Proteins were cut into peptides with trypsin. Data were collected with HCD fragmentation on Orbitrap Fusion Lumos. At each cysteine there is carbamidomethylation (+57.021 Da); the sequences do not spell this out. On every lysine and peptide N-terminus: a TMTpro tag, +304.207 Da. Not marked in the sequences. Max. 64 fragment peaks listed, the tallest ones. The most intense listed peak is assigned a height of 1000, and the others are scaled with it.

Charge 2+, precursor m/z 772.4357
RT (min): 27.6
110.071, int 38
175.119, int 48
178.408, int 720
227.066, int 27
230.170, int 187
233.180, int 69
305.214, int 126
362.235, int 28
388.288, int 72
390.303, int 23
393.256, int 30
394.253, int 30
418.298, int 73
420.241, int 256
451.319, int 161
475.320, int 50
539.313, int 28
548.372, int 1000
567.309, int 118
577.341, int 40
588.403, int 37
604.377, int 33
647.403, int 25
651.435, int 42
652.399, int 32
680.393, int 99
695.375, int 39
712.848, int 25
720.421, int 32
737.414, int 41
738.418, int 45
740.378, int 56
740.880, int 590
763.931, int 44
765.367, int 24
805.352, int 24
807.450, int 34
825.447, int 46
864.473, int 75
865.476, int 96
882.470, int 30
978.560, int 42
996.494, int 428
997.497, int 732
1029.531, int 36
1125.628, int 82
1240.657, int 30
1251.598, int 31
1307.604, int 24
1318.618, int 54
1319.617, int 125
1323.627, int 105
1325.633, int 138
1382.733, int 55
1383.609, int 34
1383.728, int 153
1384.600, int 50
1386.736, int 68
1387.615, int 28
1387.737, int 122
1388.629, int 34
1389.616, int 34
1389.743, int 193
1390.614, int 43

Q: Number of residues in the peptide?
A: Its length is 9 residues.

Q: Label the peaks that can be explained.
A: {"y(1)": 451.319, "y(2)": 548.372, "y(4)": 720.421, "y(5)": 807.450, "y(6)": 864.473, "b(1)": 420.241, "b(2)": 567.309, "b(3)": 680.393, "b(4)": 737.414, "b(7)": 996.494, "a(2)": 539.313, "a(3)": 652.399, "cleaved tag": 305.214}

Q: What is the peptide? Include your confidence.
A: DFLGSGDPK
Conf.: confident

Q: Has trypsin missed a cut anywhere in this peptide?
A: Count: 0.

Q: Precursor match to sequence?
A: Theory gives m/z 772.4342; the error is then +1.9 ppm.

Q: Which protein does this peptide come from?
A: Intraflagellar transport protein 122 homolog (IFT122, Q9HBG6), residues 737 to 745.

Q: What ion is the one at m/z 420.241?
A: It is b(1) at m/z 420.241: the first residue (D), charge 1+.